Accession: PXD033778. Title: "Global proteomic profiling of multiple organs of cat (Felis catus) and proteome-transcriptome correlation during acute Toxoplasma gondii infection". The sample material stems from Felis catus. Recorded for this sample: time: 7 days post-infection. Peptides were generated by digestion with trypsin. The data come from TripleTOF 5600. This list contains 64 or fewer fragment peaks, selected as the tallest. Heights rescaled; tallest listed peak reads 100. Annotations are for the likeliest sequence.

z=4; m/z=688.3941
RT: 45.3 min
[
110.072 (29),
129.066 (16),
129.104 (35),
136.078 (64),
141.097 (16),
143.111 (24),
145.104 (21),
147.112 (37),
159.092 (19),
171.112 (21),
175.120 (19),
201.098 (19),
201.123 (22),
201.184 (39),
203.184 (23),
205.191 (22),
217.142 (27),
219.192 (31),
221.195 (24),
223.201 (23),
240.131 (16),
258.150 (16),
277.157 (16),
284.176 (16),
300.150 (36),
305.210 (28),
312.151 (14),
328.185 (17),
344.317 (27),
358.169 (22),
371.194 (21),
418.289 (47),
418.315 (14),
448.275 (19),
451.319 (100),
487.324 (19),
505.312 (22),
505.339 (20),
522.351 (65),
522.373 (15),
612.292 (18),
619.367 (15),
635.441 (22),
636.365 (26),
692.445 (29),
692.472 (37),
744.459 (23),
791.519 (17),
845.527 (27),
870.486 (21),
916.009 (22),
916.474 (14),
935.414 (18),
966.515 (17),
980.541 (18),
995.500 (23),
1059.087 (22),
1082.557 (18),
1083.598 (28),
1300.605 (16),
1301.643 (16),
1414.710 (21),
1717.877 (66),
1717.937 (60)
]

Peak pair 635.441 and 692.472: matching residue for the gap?
The spacing of 57.031 matches glycine (G), whose residue mass is 57.021.

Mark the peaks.
451.319 -> y1 +K(itraq8), 522.351 -> y2 +A, 635.441 -> y3 +L, 692.472 -> y4 +G, 791.519 -> y5 +V, 418.289 -> b1 +(itraq8)-L, 636.365 -> b3 +SM, 995.500 -> b6 +PDF, 1717.937 -> b12, 916.009 -> b13²⁺ +L, 980.541 -> b14²⁺ +E, 487.324 -> b2-H2O

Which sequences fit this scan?
(itraq8)-LSMPDFLRPLQDLEVGLAK(itraq8) - 0.99

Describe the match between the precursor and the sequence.
Error -6.9 ppm vs. calculated m/z 688.3988.